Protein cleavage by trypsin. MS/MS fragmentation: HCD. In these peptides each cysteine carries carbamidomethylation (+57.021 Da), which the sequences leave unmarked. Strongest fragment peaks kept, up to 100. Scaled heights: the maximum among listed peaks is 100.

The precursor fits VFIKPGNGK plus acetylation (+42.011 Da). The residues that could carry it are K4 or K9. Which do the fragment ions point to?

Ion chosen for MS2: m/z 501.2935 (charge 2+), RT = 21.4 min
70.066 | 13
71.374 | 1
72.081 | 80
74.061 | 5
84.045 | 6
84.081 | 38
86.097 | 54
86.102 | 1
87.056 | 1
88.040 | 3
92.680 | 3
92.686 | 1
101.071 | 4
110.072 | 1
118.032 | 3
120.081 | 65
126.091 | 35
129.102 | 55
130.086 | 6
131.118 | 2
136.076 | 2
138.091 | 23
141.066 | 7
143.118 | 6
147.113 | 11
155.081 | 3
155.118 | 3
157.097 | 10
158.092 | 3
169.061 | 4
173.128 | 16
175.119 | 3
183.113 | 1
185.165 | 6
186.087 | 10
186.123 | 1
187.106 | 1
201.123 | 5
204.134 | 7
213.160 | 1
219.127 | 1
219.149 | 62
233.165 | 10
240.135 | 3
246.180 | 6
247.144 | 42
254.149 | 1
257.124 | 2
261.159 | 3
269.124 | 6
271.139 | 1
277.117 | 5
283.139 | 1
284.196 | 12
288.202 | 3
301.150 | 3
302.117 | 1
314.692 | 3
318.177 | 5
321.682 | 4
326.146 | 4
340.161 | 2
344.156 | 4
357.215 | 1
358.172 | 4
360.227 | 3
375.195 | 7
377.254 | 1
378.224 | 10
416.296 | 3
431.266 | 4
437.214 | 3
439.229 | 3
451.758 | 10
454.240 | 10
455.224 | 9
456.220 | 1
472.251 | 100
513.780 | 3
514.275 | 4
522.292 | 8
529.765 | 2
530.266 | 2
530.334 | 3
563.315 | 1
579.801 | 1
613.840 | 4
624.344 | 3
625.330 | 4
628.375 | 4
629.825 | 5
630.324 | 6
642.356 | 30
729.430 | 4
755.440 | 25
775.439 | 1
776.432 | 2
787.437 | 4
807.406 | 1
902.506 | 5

The site turns out to be K4: VFIK(ac)PGNGK. Putting the modification on K4 matches y1 at 147.113, y4 at 375.195 and y5 at 472.251; putting it on K9 does not.

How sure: fairly confident
Labelled peaks: 70.066 Imm-P | 72.081 Imm-V | 84.081 Imm-K-NH3 | 86.097 Imm-L/I | 87.056 Imm-N | 120.081 Imm-F | 126.091 Imm-K(ac)-NH3 | 129.102 y1-H2O | 130.086 y1-NH3 | 143.118 Imm-K(ac) | 147.113 y1 | 155.081 int PG | 186.123 y2-H2O | 187.106 y2-NH3 | 204.134 y2 | 219.149 a2 | 233.165 int FI-CO | 247.144 b2 | 261.159 int FI | 269.124 int PGN | 284.196 int IK(ac) | 301.150 y3-NH3 | 318.177 y3 | 321.682 y6++ | 326.146 int PGNG | 358.172 y4-NH3 | 360.227 b3 | 375.195 y4 | 378.224 y7++ | 431.266 int FIK(ac) | 439.229 int K(ac)PGN | 451.758 y8++ | 455.224 y5-NH3 | 472.251 y5 | 530.334 b4 | 625.330 y6-NH3 | 642.356 y6 | 755.440 y7 | 902.506 y8